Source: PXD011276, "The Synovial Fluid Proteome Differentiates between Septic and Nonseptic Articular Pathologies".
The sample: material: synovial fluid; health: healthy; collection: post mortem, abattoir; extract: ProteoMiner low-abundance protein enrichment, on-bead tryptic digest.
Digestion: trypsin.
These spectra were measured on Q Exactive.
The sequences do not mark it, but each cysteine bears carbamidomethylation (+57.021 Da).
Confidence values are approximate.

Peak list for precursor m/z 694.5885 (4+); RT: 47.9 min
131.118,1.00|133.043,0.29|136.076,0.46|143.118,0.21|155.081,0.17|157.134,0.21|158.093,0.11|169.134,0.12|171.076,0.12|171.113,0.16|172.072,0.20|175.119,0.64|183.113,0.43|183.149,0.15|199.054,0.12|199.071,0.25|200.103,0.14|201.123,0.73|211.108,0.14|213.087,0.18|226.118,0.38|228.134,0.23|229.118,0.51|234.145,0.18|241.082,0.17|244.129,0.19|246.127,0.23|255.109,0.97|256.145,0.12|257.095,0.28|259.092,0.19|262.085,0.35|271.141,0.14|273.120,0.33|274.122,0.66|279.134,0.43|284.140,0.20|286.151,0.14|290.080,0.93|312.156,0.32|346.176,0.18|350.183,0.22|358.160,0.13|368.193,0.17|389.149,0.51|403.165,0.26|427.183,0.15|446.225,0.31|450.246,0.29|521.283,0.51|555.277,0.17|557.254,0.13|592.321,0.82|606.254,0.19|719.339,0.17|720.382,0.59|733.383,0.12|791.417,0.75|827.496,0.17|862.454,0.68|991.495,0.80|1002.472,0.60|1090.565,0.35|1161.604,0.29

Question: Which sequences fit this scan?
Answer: ICEVEEGDKPDVDKAVEAAQAAFQR
Confidence: almost certain, 99%

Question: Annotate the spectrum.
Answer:
y5: 592.32
y9: 991.50
y7: 791.42
y8: 862.45
b2: 274.12
y1: 175.12
y6: 720.38
y4: 521.28
internal-CEV: 389.15
y10: 1090.57
internal-PDV: 312.16
y11: 1161.60
y3: 450.25
imm. C(cam): 133.04
b3: 403.17
a2: 246.13
internal-PDVDK: 555.28
internal-PDVD: 427.18
internal-AAQ: 271.14
y2-NH3: 286.15
internal-EVE: 358.16
y1-NH3: 158.09